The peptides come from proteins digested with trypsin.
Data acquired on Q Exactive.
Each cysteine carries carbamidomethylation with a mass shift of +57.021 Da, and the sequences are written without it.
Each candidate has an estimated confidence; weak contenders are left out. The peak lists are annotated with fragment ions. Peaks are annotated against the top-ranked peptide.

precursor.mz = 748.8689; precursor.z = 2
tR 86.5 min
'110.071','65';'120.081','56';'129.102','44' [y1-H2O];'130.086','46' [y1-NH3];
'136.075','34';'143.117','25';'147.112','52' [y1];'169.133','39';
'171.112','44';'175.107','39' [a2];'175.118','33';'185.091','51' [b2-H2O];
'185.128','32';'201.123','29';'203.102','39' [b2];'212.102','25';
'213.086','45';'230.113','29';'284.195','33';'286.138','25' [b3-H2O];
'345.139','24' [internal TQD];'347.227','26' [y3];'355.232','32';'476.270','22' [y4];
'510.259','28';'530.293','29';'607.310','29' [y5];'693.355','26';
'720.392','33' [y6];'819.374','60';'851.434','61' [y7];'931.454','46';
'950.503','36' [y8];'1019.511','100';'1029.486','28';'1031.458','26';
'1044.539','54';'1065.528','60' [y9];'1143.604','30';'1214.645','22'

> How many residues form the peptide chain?
Number of residues: 13.

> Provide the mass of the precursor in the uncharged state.
Applying (m/z − 1.00728) × 2 yields 1495.723 Da.

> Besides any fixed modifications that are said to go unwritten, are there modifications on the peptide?
No modifications to list.

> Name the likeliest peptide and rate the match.
TTTQDVMLMETVK 0.99

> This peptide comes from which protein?
Epiplakin 1 (EPPK1, A0A671YTV0), residues 26 to 38.

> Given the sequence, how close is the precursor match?
The computed m/z is 748.8704; the error is therefore -2.0 ppm.

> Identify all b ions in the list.
b2.